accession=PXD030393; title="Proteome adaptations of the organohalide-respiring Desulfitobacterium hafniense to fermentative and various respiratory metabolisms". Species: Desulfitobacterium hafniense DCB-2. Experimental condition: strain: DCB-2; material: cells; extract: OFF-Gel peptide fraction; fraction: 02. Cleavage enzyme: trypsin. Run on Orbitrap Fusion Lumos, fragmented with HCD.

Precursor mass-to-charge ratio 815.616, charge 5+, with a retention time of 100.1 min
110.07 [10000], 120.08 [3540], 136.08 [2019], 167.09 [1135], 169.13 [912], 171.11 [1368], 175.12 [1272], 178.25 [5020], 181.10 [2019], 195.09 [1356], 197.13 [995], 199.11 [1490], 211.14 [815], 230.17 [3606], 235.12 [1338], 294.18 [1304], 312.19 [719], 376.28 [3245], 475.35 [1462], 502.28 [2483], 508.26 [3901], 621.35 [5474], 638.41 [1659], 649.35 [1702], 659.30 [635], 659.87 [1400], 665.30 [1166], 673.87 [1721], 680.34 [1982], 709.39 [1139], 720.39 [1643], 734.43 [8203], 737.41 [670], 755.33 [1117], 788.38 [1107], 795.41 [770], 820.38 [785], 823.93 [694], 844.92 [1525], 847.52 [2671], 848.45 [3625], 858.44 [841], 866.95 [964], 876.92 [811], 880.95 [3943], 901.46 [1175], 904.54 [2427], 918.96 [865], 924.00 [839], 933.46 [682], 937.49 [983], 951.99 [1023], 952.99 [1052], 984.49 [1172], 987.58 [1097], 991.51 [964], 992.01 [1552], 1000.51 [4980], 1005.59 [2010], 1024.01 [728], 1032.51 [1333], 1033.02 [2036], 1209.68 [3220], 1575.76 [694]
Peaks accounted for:
y1: 175.12
y11++: 820.38
y12++: 876.92
y13++: 933.46
y15++: 1032.51
b2: 508.26
b3: 621.35
b4: 734.43
b5: 847.52
b6: 904.54
b7: 1005.59
b9: 1209.68
b10++: 673.87
b11++: 709.39
b13++: 795.41
b14++: 823.93
b15++: 880.95
b16++: 937.49
y11-CH4SO: 1575.76
y11-CH4SO++: 788.38
y12-CH4SO++: 844.92
y13-CH4SO++: 901.46
y15-CH4SO++: 1000.51
y15-NH3++: 1024.01
b7-H2O: 987.58
GH-CO internal: 167.09
IG internal: 171.11
PT-H2O internal: 181.10
GH internal: 195.09
PT internal: 199.11
HP internal: 235.12
PTI-H2O internal: 294.18
PTI internal: 312.19
H immonium: 110.07
F immonium: 120.08
Y immonium: 136.08
tag ion: 230.17
y15++ M+1: 1033.02
Peptide: (+229.16)-YDLLIGTFGHAGDGNLHPTILTDENNK(+229.16)EEM(+15.99)ER [99%]
Formula: C171[13C]8H279N45[15N]2O59S
Monoisotopic mass: 4073.0206 Da
Bonds covered: 18 of 31
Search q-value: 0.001
Organism: Desulfitobacterium hafniense
Precursor neutral mass: 4073.044 Da
Order taken from the database: Y1-D2, F8-G9, G12-D13, P18-T19, T22-E31